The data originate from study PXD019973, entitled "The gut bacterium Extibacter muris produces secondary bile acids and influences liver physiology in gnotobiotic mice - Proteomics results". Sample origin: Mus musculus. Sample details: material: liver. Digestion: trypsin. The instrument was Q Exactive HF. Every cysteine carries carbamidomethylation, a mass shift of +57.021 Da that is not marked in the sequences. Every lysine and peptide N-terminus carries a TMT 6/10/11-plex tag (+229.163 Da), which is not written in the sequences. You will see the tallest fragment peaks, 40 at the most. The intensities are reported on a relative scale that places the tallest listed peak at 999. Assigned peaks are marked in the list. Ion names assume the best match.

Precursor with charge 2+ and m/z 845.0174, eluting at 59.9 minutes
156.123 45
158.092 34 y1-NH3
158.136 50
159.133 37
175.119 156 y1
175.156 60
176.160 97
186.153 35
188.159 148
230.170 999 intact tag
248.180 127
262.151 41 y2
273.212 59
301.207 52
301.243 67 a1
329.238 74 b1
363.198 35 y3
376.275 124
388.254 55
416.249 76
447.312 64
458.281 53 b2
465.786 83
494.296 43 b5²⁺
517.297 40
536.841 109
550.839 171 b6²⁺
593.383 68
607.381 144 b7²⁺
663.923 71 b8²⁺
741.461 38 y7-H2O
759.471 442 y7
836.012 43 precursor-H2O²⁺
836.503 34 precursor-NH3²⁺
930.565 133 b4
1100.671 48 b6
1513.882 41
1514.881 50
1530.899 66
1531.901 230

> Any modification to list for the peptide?
Negative.

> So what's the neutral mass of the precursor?
1688.020 Da, i.e. (m/z − 1.00728) × 2.

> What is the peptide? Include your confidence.
1) VEKDGLILTSR - almost certain

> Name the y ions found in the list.
y1, y2, y3 and y7.

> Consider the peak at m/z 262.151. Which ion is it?
At m/z 262.151: y2, corresponding to the last 2 residues (SR), charge 1+.

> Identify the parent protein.
Parkinson disease protein 7 homolog (Park7, Q99LX0), residues 146 to 156.

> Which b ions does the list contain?
b1, b2, b4, b5, b6, b7 and b8.